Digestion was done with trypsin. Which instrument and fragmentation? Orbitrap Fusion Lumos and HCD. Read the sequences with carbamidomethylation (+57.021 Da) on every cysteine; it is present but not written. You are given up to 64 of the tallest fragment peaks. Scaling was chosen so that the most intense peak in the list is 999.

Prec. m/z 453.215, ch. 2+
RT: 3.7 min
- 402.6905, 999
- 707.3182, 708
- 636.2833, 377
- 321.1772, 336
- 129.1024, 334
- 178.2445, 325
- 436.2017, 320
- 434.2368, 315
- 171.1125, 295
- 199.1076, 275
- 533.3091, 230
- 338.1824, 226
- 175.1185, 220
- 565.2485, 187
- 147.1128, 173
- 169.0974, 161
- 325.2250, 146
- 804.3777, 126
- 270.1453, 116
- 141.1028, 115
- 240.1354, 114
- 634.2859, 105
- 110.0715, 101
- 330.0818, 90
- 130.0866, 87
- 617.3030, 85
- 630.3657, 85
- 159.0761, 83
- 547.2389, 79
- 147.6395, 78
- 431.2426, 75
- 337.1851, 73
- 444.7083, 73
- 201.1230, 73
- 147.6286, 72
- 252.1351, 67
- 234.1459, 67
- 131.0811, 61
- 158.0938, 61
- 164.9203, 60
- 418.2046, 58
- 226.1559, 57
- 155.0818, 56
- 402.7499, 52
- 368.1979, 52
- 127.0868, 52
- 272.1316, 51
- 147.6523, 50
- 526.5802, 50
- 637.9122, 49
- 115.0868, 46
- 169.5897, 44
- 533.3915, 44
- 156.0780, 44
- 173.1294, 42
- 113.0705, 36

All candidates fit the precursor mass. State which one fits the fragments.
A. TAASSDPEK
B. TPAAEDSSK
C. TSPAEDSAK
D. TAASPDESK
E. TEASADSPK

Chosen: B (TPAAEDSSK).

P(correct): 0.99
What each peak is: y1 (147.1128), y2 (234.1459), y3 (321.1772), y4 (436.2017), y5 (565.2485), y6 (636.2833), y7 (707.3182), y8 (804.3777), y8^2+ (402.6905), b2 (199.1076), b3 (270.1453), y1-H2O (129.1024), y1-NH3 (130.0866), y5-H2O (547.2389), b3-H2O (252.1351), a2 (171.1125), internal PA-CO (141.1028), internal PA (169.0974), internal PAA (240.1354)